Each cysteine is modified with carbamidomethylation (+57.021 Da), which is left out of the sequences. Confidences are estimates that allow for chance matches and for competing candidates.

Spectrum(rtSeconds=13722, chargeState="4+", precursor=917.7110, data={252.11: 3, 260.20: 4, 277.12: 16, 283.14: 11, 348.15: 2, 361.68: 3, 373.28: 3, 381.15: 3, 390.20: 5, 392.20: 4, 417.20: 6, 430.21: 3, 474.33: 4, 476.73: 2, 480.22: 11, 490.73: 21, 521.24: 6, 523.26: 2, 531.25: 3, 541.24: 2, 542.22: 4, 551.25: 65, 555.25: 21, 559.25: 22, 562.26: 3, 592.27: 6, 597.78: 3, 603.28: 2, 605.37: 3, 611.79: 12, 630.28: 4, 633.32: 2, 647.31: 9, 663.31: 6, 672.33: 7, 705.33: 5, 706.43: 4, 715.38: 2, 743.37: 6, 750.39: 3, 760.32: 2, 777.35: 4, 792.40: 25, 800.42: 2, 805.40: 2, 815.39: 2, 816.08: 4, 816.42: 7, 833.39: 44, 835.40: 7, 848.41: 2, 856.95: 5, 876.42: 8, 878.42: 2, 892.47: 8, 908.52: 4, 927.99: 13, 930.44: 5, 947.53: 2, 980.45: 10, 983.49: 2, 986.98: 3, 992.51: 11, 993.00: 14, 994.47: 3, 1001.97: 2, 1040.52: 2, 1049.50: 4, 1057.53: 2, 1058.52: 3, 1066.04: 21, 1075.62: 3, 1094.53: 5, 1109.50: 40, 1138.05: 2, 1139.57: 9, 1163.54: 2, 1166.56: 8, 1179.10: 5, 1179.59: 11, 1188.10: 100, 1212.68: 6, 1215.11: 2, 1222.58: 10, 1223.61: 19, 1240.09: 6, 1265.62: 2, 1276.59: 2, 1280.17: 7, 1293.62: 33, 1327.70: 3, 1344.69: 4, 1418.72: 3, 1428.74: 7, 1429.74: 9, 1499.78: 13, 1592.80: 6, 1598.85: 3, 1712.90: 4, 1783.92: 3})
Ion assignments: 252.11 -> b2; 260.20 -> y2; 277.12 -> internal FE; 283.14 -> internal PGQ; 348.15 -> internal FEA; 373.28 -> y3; 381.15 -> b3; 390.20 -> internal FEL; 392.20 -> internal PFF; 417.20 -> b8 2+; 430.21 -> internal PGQF; 474.33 -> y4; 480.22 -> b4; 490.73 -> b9 2+; 521.24 -> internal PFFE; 523.26 -> a5; 551.25 -> b5; 555.25 -> b10 2+; 559.25 -> internal PGQFE; 592.27 -> internal PFFEA; 603.28 -> b11-NH3 2+; 605.37 -> y5; 611.79 -> b11 2+; 647.31 -> b12 2+; 663.31 -> internal PFFEAA; 672.33 -> internal PGQFEL; 705.33 -> b7; 750.39 -> y13 2+; 792.40 -> y21 3+; 816.08 -> y22 3+; 816.42 -> y22 3+ 13C; 833.39 -> b8; 856.95 -> y15 2+; 892.47 -> y16 2+; 927.99 -> y17 2+; 980.45 -> b9; 992.51 -> y18 2+; 1057.53 -> y19-NH3 2+; 1066.04 -> y19 2+; 1075.62 -> y9; 1109.50 -> b10; 1139.57 -> y20 2+; 1179.10 -> y21-H2O 2+; 1179.59 -> y21-NH3 2+; 1188.10 -> y21 2+; 1212.68 -> y10; 1215.11 -> y22-NH3 2+; 1222.58 -> b11; 1223.61 -> y22 2+; 1265.62 -> a12; 1276.59 -> b12-NH3; 1280.17 -> y23 2+; 1293.62 -> b12; 1327.70 -> y11; 1344.69 -> y24 2+; 1428.74 -> y12; 1429.74 -> y12 13C; 1499.78 -> y13; 1598.85 -> y14; 1712.90 -> y15; 1783.92 -> y16
Proposed peptide: HNEVAPGQFELAPFFEAANVATDHQQLTMTILK (confidence 99%)
Modifications: none
Formula: C165H251N43O50S
Precursor mass error: +0.2 ppm
Explained intensity: 83%
Bonds covered: 26 of 32
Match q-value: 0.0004

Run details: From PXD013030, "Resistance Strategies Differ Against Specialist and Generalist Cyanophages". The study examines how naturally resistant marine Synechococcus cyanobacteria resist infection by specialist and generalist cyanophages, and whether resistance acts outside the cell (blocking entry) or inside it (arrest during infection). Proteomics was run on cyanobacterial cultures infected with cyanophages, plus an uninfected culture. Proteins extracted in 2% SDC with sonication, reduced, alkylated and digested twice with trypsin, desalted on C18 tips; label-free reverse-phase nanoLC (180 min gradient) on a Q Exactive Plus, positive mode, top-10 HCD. Conditions of this sample: organism: Synechococcus; treatment: cyanophage infection. The sample was digested using trypsin. The peptide ions were fragmented by HCD.